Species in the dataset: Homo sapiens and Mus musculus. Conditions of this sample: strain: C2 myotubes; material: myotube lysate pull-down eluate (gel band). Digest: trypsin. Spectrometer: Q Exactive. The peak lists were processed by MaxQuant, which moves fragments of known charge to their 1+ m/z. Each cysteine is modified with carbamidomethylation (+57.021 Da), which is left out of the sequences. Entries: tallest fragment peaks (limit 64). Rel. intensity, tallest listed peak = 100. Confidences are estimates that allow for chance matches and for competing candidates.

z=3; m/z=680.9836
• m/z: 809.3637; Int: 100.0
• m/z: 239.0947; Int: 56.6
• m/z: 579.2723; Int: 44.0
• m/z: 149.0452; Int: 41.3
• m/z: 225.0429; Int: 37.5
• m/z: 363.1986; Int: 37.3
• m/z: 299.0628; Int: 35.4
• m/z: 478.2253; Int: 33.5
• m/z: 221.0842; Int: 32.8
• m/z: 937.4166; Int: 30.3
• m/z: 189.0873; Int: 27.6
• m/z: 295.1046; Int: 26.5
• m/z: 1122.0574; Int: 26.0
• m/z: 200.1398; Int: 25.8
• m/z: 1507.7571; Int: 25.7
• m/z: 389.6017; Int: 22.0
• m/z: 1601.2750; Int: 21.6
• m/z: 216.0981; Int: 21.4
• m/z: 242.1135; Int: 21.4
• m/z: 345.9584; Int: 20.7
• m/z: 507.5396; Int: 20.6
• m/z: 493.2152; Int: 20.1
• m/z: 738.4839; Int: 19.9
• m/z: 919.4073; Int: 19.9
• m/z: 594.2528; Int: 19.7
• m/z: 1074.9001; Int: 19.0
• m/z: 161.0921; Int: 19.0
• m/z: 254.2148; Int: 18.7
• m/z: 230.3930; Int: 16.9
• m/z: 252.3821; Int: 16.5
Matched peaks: y3 +STR at 363.20 | y4 +D at 478.23 | y5 +T at 579.27 | y7 +ET at 809.36 | y8 +Q at 937.42 | b2 +ST at 189.09 | y8-18 at 919.41 | b3-18 at 242.11 | a2 at 161.09
Peptide: STAKPESTTNSQETTDSTR, fairly high, 90%
Precursor error: +2.3 ppm
Cleavages seen: 6 of 18
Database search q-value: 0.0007
Protein: Proline rich basic protein 1 (Prob1, A0A087WR45)
Residues: 271-289
Measured neutral mass: 2039.929 Da
Order not shown by the fragments: S1-T2, A3-S11, E13-T14, S17-R19